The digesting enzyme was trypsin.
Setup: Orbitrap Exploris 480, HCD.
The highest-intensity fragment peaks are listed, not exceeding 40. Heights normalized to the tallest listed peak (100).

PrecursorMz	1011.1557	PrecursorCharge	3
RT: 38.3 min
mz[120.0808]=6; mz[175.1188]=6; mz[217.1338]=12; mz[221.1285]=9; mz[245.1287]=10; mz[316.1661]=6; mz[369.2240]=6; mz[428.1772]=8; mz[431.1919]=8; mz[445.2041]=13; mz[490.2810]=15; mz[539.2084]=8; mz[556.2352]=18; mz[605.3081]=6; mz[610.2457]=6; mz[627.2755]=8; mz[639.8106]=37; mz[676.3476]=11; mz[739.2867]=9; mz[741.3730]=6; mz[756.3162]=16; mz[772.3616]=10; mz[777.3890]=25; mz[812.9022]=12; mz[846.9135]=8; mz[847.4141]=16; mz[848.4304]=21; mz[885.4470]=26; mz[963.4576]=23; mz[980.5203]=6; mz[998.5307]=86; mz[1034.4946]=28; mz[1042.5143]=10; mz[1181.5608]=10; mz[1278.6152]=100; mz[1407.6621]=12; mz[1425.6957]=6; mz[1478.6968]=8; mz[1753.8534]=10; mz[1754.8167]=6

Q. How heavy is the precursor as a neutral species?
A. Take the m/z, subtract 1.00728, multiply what remains by 3, and you get 3030.445 Da.

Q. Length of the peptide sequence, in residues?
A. 28 residues long.

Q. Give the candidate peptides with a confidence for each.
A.
1. TFATVDHIIPTDNQAEPFADATADAMIR (firm, 99%)

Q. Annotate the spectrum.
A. 1278.62 (y12); 998.53 (b9); 639.81 (y12^2); 1034.49 (y10); 885.45 (b8); 777.39 (y7); 963.46 (y9); 848.43 (y8); 556.24 (internal PTDNQ); 490.28 (y4); 217.13 (internal PF-CO); 1407.66 (y13); 812.90 (b15^2); 676.35 (y6); 1753.85 (b16); 1181.56 (y11); 245.13 (internal PF); 772.36 (b7); 221.13 (a2); 431.19 (internal PFAD); 428.18 (internal PTDN); 627.28 (internal PTDNQA); 1478.70 (y14); 175.12 (y1); 980.52 (b9-H2O); 605.31 (y5); 120.08 (immonium F); 316.17 (internal PFA); 1425.70 (b13)

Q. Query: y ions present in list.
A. y1, y4, y5, y6, y7, y8, y9, y10, y11, y12, y13 and y14.

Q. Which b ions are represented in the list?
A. b7, b8, b9, b13, b15 and b16.

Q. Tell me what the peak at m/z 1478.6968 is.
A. The signal at m/z 1478.6968 corresponds to y14, namely the last 14 residues (AEPFADATADAMIR), charge 1+.

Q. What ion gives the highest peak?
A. Peak m/z 1278.6152 -> y12: the last 12 residues (PFADATADAMIR), charge 1+.